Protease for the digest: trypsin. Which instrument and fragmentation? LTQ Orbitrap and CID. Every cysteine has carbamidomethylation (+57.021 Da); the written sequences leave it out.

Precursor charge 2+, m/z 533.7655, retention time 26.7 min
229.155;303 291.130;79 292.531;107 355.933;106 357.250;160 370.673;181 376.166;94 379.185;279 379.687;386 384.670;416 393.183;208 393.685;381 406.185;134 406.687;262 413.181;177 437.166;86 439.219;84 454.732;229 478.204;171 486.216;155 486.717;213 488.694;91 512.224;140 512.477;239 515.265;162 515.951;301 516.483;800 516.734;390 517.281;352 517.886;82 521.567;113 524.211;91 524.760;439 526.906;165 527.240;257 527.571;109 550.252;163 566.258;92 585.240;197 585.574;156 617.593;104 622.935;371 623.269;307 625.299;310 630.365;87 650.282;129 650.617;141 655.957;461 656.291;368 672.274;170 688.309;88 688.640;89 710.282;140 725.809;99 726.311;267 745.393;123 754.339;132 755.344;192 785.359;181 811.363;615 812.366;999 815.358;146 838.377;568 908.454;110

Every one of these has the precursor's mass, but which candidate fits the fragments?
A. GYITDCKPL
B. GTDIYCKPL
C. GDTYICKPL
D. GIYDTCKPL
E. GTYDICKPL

Chosen: E (GTYDICKPL).

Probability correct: 0.99
Marked peaks: {"y2": 229.155, "y3": 357.250, "y4": 517.281, "y5": 630.365, "y6": 745.393, "y7": 908.454, "y7(2+)": 454.732, "b4": 437.166, "b5": 550.252, "b6": 710.282, "b7": 838.377, "precursor-18(2+)": 524.760}